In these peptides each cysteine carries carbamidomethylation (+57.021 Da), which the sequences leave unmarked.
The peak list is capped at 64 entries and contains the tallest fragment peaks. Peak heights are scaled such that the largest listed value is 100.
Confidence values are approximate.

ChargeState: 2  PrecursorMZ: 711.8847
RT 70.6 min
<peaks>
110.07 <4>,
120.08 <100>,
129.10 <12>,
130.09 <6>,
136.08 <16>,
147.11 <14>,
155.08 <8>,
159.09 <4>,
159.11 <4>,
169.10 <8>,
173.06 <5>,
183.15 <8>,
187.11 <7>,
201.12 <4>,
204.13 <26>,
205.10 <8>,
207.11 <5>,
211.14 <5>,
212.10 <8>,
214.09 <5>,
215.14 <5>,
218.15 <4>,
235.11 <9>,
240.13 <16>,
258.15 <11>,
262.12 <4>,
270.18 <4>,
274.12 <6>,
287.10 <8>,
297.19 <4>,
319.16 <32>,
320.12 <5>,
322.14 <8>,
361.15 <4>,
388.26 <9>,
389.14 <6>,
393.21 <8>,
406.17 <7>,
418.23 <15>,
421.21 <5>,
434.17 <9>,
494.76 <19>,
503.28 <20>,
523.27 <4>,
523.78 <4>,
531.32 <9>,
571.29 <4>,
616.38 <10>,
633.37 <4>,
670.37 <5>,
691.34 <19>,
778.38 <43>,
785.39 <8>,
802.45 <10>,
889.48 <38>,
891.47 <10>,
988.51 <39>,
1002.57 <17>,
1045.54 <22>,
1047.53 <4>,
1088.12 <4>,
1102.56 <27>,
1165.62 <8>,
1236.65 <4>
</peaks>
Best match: VSAYISWIN(+0.98)GIAK, 99%
Modifications: deamidation on N9; Monoisotopic mass: 1421.7555 Da; Precursor mass error: -0.4 ppm; Backbone bonds with an ion: 9 of 12; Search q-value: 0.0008; Source protein: pancreatic elastase (cela1.6, Q6AZC0); Protein positions: 254-266; Protein's organism: Danio rerio; Measured neutral mass: 1421.755 Da; Residues whose order the peaks leave open: V1-S2, W7-I8, G10-I11
Peak identities: 889.48 is y8; 503.28 is y5; 1002.57 is y9; 240.13 is b3-H2O; 136.08 is Imm-Y; 147.11 is y1; 129.10 is y1-H2O; 258.15 is b3; 802.45 is y7; 388.26 is y4; 169.10 is b2-H2O; 322.14 is int. SAY; 393.21 is y7-NH3++; 1165.62 is y10; 187.11 is b2; 130.09 is y1-NH3; 421.21 is b4; 201.12 is y2-NH3; 159.09 is Imm-W; 218.15 is y2; 159.11 is a2

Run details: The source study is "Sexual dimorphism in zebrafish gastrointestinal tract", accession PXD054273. Biological source: Danio rerio. The sample: material: gastrointestinal tract. The proteins underwent trypsin digestion. Instrument used: Q Exactive HF. Fragmentation used: HCD.